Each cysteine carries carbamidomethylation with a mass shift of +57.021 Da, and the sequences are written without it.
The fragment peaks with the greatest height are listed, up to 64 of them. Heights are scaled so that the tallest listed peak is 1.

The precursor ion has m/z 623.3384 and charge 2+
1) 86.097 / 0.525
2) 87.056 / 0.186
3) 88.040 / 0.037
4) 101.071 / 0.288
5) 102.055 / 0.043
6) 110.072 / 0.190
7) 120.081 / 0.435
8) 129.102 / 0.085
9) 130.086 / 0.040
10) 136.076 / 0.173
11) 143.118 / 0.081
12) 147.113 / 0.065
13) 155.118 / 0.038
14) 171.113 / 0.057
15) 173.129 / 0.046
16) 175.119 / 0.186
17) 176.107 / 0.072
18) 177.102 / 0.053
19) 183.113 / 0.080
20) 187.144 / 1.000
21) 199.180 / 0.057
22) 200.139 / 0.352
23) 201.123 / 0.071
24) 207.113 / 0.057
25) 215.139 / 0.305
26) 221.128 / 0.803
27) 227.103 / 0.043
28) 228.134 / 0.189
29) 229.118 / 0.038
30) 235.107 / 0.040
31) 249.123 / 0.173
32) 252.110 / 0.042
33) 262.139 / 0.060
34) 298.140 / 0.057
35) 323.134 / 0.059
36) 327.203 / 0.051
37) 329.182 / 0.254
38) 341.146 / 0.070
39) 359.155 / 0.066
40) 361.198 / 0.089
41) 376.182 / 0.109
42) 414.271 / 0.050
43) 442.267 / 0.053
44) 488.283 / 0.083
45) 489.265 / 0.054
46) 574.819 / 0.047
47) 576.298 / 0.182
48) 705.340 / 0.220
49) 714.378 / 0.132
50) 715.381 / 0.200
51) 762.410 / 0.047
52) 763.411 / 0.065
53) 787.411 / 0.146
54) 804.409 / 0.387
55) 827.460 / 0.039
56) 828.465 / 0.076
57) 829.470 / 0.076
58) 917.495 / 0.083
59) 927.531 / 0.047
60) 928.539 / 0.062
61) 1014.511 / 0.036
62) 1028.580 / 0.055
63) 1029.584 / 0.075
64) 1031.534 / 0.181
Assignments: a2 at 187.144 | immonium L/I at 86.097 | y7 at 804.409 | b2 at 215.139 | b3 at 329.182 | y6 at 705.340 | immonium N at 87.056 | y5 at 576.298 | y9 at 1031.534 | y3 at 376.182 | y1-H2O at 129.102 | y8 at 917.495 | y3-NH3 at 359.155 | y1 at 147.113 | y2 at 262.139 | y4 at 489.265 | b4 at 442.267 | internal NIV at 327.203 | a4 at 414.271 | immonium E at 102.055 | y1-NH3 at 130.086 | immonium D at 88.040 | y9-NH3 at 1014.511
Best match: TLNIVESLNDK [0.99]
Modified residues: none; Calculated monoisotopic mass: 1244.6612 Da; Precursor mass error: +0.8 ppm; Bond coverage: 9 of 10; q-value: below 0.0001; Precursor neutral mass: 1244.662 Da

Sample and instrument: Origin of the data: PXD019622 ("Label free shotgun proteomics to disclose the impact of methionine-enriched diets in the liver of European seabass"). This sample is of Dicentrarchus labrax origin. enzyme=trypsin. Instrument of acquisition: Q Exactive.